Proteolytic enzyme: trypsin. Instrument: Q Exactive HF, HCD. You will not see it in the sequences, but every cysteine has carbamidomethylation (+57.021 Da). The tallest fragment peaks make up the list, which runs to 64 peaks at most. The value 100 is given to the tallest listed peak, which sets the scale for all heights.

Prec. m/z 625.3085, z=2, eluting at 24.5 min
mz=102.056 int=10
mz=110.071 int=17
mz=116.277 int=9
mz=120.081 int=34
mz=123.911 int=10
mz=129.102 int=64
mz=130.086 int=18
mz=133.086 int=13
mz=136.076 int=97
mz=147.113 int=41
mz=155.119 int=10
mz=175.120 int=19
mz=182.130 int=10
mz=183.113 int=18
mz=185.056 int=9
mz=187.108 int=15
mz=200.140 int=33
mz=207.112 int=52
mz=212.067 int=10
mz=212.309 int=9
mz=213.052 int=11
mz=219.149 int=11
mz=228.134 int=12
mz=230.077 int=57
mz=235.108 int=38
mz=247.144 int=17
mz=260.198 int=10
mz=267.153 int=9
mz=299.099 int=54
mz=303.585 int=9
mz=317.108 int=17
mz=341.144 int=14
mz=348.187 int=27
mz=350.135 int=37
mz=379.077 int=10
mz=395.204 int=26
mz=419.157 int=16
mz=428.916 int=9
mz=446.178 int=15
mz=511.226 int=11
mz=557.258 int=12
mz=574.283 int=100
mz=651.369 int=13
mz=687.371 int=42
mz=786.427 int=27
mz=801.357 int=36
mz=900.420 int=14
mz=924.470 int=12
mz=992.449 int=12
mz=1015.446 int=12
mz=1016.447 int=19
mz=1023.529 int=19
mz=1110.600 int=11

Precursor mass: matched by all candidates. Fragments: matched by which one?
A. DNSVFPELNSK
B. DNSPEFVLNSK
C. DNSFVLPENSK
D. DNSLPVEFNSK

Candidate C. Number of matched b and y ions: 5 for A, 4 for B, 7 for C and 4 for D.

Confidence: almost certain, 99%
Matched peaks: 102.06 = immonium E, 120.08 = immonium F, 129.10 = y1-H2O, 130.09 = y1-NH3, 147.11 = y1, 212.07 = b2-H2O, 213.05 = b2-NH3, 230.08 = b2, 299.10 = b3-H2O, 317.11 = b3, 341.14 = PEN internal, 348.19 = y3, 557.26 = y5-NH3, 574.28 = y5, 687.37 = y6, 786.43 = y7